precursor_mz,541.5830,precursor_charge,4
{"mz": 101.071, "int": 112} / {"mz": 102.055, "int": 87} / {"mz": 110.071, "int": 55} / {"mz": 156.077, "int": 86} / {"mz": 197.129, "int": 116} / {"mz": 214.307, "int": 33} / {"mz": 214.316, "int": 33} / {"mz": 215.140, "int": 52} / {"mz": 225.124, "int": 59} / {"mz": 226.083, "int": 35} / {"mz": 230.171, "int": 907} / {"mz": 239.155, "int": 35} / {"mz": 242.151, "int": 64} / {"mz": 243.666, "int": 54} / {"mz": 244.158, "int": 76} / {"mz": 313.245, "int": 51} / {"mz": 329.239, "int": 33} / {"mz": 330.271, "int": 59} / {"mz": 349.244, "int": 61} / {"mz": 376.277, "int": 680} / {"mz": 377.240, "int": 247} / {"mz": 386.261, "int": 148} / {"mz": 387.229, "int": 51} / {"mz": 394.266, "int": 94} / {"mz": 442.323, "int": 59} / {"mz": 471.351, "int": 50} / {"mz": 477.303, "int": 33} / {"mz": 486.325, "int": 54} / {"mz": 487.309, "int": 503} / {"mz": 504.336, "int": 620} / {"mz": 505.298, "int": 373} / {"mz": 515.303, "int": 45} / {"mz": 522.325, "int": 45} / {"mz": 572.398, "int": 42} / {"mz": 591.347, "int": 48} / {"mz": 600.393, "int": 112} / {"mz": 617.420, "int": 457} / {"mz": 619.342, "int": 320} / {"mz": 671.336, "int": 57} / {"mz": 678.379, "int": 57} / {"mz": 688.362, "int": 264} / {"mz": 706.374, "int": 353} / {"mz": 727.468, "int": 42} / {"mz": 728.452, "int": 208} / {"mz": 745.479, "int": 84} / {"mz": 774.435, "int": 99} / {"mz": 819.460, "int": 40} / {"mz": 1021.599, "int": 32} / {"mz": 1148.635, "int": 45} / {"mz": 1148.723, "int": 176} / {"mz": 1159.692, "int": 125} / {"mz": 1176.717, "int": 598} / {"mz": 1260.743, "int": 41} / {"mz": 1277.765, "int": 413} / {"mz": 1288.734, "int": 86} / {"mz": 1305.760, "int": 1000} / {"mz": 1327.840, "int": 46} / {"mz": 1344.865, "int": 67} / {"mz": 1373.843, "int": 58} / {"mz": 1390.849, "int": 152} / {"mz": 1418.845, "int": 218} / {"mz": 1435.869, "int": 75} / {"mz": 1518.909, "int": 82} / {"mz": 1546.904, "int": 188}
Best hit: (tmt)-FQNSLK(tmt)ELQLQK(tmt)
Confidence in the match: 99%
Modifications: a TMT 6/10/11-plex tag on the N-terminus, a TMT 6/10/11-plex tag on K6 and a TMT 6/10/11-plex tag on K12; Formula: C90[13C]12H170N21[15N]3O26; Calculated monoisotopic mass: 2162.3032 Da; Explained intensity: 85%; Backbone bonds with an ion: 11 of 11; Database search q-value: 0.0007; Order taken from the database: none
Marked peaks:
b7 1305.760
whole tag 230.171
y1 376.277
y2 504.336
b6 1176.717
y2-NH3 487.309
y3 617.420
a7 1277.765
b2 505.298
b4 706.374
b3 619.342
b4-H2O 688.362
b1 377.240
b8 1418.845
y4-NH3 728.452
b9 1546.904
a6 1148.723
a8 1390.849
b6-NH3 1159.692
y3-NH3 600.393
imm(Q) 101.071
imm(E) 102.055
b7-NH3 1288.734
y4 745.479
a9 1518.909
y2-NH3++ 244.158
y7 1344.865
internal LQ 242.151
a1 349.244
a4 678.379
y2-H2O 486.325
internal LK(tmt) 471.351
a3 591.347
y7-NH3 1327.840
y4-H2O 727.468
b5 819.460
a2 477.303

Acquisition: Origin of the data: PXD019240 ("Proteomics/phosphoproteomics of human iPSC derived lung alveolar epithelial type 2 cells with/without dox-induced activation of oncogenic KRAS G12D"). The sample is from Homo sapiens. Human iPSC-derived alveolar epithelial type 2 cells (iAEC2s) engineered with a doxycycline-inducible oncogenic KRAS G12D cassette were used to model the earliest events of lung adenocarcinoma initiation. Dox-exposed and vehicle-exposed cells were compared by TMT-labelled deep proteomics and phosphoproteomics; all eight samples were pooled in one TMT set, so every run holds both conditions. Recorded for this sample: strain: iPSC line with NKX2-1 GFP and SFTPC tdTomato reporters; material: iPSC-derived alveolar epithelial type 2 cells; genotype: doxycycline-inducible KRAS G12D in AAVS1; extract: whole proteome; tmt mix: doxycycline vs vehicle. The proteins underwent trypsin digestion. MS instrument: Q Exactive HF-X. Fragment peaks have been charge-reduced to 1+ wherever their charge could be determined.